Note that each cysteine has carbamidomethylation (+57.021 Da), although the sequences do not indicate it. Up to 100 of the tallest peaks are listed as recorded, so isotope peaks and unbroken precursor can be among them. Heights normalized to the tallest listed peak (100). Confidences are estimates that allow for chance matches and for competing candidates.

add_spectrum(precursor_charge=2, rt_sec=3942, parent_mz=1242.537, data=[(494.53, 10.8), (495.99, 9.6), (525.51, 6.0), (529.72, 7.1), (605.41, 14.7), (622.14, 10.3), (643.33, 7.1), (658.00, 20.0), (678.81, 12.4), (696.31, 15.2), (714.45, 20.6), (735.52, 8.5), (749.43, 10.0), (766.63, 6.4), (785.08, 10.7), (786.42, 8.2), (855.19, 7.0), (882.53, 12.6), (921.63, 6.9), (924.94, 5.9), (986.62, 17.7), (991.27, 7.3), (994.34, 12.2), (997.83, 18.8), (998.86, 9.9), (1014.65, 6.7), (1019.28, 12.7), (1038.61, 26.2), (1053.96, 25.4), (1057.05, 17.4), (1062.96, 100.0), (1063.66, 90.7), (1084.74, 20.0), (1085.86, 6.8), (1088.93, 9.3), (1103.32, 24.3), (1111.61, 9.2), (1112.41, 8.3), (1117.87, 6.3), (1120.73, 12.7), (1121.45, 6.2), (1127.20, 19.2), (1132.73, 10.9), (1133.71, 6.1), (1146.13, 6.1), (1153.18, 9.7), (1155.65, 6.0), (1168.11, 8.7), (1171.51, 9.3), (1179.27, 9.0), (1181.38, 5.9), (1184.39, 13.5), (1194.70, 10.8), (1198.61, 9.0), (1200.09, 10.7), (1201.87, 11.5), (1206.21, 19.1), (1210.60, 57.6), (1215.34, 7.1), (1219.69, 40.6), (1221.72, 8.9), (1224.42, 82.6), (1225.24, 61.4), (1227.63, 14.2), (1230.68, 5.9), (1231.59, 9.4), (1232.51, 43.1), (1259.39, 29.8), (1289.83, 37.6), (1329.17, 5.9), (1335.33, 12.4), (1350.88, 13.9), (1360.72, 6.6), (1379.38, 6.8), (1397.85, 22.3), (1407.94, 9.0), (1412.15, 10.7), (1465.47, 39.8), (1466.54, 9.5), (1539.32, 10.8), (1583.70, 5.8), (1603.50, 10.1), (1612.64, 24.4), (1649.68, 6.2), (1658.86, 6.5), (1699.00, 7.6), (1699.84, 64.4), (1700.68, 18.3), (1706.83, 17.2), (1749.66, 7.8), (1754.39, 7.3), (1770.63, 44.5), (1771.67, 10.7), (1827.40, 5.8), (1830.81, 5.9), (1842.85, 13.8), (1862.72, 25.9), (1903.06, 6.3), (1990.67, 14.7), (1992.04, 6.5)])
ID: EDDPGEAASM[Oxidation]SM[Oxidation]FSDFLQSFLK
ID confidence: 0.99
Modifications: oxidation on M10 and oxidation on M12 | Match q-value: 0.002 | From protein: Nuclear pore complex protein Nup107 (NUP107, P57740) | Protein positions: 143-164 | Protein's organism: Homo sapiens | Measured neutral mass: 2483.059 Da | Residues whose order the peaks leave open: E1-D2, G5-E6, S11-M12, S14-D15, S19-K22
Matched peaks:
y4 494.53
y5-17 605.41
b6 643.33
b7-18 696.31
b7 714.45
y6 735.52
b8 785.08
y7 882.53
y16^2 921.63
a10 991.27
y18^2 1014.65
b10 1019.28
y19^2 1062.96
y9 1084.74
y9 M+1 1085.86
y20^2 1120.73
y10 1231.59
y11-18 1360.72
y12 1465.47
y12 M+1 1466.54
y13 1612.64
y14 1699.84
y14 M+1 1700.68
b16 1749.66
y15 1770.63
y15 M+1 1771.67
b17 1862.72
b18 1990.67

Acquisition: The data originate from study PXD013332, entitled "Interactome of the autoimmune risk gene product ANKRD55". Sample from Homo sapiens. Sample details: strain: HEK293; material: cells; genotype: overexpression of FLAG-ANKRD55 isoform 001; extract: nuclear extract, FLAG immunoprecipitate; method: nanoLC-MS/MS, LTQ Orbitrap XL, DDA CID. The digest was prepared with trypsin. Fragmentation: CID. MS2 resolution: low (0.5 m/z tolerance).